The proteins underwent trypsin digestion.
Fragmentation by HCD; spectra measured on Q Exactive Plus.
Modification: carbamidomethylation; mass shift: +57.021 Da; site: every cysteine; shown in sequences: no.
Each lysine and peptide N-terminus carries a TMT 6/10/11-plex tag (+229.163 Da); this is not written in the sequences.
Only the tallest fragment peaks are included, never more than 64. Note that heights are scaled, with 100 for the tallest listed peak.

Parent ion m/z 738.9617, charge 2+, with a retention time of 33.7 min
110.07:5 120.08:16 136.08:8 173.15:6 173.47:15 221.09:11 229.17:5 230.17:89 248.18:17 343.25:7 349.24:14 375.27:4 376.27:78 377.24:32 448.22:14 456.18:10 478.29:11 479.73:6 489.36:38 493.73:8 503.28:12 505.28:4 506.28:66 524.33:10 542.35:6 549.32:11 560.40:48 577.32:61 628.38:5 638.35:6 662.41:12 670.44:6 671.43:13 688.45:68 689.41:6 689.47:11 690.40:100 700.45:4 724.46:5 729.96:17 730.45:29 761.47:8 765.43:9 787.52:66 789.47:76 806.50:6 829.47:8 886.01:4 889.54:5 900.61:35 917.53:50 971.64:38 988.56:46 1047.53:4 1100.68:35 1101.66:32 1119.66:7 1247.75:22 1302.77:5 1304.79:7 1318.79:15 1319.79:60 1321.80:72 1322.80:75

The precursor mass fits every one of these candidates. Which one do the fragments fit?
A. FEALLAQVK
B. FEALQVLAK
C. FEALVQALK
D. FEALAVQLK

(C)

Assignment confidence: confident
Matched peaks: 376.27 [y1] | 489.36 [y2] | 560.40 [y3] | 688.45 [y4] | 787.52 [y5] | 900.61 [y6] | 971.64 [y7] | 1100.68 [y8] | 377.24 [b1] | 506.28 [b2] | 577.32 [b3] | 690.40 [b4] | 789.47 [b5] | 917.53 [b6] | 988.56 [b7] | 1101.66 [b8] | 670.44 [y4-H2O] | 671.43 [y4-NH3] | 349.24 [a1] | 478.29 [a2] | 549.32 [a3] | 662.41 [a4] | 761.47 [a5] | 889.54 [a6] | 729.96 [precursor-H2O^2] | 730.45 [precursor-NH3^2] | 120.08 [imm(F)] | 230.17 [cleaved tag]